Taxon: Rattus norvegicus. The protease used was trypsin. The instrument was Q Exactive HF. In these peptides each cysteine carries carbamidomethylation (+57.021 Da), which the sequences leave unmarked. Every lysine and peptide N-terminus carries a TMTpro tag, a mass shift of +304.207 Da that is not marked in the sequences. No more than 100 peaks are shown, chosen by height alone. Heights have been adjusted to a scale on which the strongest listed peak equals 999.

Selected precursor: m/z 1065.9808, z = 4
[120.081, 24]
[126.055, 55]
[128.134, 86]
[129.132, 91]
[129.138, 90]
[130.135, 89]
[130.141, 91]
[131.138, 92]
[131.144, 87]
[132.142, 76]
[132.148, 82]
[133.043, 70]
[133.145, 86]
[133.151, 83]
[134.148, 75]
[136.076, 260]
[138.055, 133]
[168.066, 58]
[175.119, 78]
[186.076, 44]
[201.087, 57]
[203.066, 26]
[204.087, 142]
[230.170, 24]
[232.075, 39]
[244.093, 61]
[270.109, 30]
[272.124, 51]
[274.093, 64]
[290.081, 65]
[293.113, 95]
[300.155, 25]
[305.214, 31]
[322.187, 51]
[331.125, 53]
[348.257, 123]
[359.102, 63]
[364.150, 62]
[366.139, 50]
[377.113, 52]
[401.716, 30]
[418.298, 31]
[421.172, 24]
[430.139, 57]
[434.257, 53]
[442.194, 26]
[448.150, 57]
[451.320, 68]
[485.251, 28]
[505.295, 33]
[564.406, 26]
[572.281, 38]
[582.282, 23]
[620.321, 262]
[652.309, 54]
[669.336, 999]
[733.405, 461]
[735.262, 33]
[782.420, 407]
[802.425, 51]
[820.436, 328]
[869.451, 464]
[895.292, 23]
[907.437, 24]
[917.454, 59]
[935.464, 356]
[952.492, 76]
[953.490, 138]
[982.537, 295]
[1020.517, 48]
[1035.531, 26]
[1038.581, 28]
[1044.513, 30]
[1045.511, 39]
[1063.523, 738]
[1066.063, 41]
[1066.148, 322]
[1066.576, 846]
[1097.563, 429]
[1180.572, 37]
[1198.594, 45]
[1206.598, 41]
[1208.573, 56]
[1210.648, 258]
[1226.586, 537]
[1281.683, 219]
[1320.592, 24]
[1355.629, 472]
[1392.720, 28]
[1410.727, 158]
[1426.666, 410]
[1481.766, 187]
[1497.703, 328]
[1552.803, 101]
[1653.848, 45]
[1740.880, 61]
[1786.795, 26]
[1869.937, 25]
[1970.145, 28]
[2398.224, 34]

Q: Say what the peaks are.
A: 175.119 y1 +R; 322.187 y2 +F; 485.251 y3 +Y; 572.281 y4 +S; 669.336 y5 +P; 782.420 y6 +L; 869.451 y7 +S; 982.537 y8 +L; 1097.563 y9 +D; 1210.648 y10 +L; 1281.683 y11 +A; 1410.727 y12 +E; 1481.766 y13 +A; 1552.803 y14 +A; 1653.848 y15 +T; 1740.880 y16 +S; 1869.937 y17 +E; 434.257 b1 +E; 505.295 b2 +A; 620.321 b3 +D; 733.405 b4 +L; 820.436 b5 +S; 935.464 b6 +D; 1063.523 b7 +Q; 1226.586 b8 +Y; 1355.629 b9 +E; 1426.666 b10 +A; 1497.703 b11 +A; 652.309 y5-NH3; 1392.720 y12-H2O; 802.425 b5-H2O; 917.454 b6-H2O; 1045.511 b7-H2O; 1208.573 b8-H2O; 1035.531 a7; 1198.594 a8; 201.087 int EA; 203.066 int SD; 232.075 int AC; 244.093 int DQ; 272.124 int EAA; 290.081 int CE; 293.113 int YE; 300.155 int ADL; 331.125 int SDQ; 359.102 int CES-H2O; 364.150 int YEA; 377.113 int CES; 421.172 int QYE; 448.150 int ACES; 120.081 imm. F; 133.043 imm. C(cam); 136.076 imm. Y; 305.214 whole tag; 128.134 reporter; 129.132 reporter; 129.138 reporter; 130.135 reporter; 130.141 reporter; 131.138 reporter; 131.144 reporter; 132.142 reporter; 132.148 reporter; 133.145 reporter; 133.151 reporter; 134.148 reporter

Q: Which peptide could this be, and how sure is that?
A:
1) EADLSDQYEAACESACSEAESTAAEALDLSLPSYFR (0.99)

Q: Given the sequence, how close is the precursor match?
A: The calculated m/z equals 1065.9813; accordingly, the error equals -0.4 ppm.

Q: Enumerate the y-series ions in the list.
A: y1, y2, y3, y4, y5, y6, y7, y8, y9, y10, y11, y12, y13, y14, y15, y16 and y17.

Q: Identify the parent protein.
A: Disks large-associated protein 4 (Dlgap4, P97839), residues 472 to 507.